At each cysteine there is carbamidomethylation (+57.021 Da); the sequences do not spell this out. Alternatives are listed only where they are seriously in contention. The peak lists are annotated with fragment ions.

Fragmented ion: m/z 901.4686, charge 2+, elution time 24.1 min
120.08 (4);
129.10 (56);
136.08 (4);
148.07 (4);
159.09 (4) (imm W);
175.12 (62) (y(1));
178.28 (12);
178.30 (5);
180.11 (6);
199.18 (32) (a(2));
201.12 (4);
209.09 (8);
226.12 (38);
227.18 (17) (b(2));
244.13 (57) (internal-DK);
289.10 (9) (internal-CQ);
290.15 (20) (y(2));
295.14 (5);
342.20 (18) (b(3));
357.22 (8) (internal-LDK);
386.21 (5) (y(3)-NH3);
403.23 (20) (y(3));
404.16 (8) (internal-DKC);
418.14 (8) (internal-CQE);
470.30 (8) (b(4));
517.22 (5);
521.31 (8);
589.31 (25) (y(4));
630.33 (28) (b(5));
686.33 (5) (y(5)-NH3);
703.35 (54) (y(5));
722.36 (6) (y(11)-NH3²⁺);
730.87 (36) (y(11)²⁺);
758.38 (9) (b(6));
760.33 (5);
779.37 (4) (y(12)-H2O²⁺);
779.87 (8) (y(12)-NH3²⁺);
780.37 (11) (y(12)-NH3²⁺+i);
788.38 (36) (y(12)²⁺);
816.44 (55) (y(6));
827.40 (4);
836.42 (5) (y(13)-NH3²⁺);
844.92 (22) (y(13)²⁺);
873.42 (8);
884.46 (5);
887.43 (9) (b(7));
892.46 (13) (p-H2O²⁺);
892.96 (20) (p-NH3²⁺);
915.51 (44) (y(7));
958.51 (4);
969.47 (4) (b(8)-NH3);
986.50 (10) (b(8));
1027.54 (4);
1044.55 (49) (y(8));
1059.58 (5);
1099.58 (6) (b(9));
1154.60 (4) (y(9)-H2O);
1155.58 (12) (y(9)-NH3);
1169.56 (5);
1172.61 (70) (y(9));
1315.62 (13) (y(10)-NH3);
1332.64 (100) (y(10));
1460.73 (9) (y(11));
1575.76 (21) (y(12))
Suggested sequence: ILDKCQEVINWLDR (almost certain, 99%)
Modified residues: only the fixed ones | Elemental formula: C79H128N22O24S | Mass error: +1.9 ppm | Matched intensity: 83% | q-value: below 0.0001 | Measured neutral mass: 1800.923 Da | Order taken from the database: none

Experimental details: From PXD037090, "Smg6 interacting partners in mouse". Sample from Mus musculus. Conditions of this sample: material: chromatoid body from testis; genotype: Smg6 germ-cell conditional knockout (Ngn3-Cre); extract: DDX4 immunoprecipitation (chromatoid body isolation). Cleaved with trypsin. Mass spectrometer: LTQ Orbitrap Elite. Fragmentation method: HCD.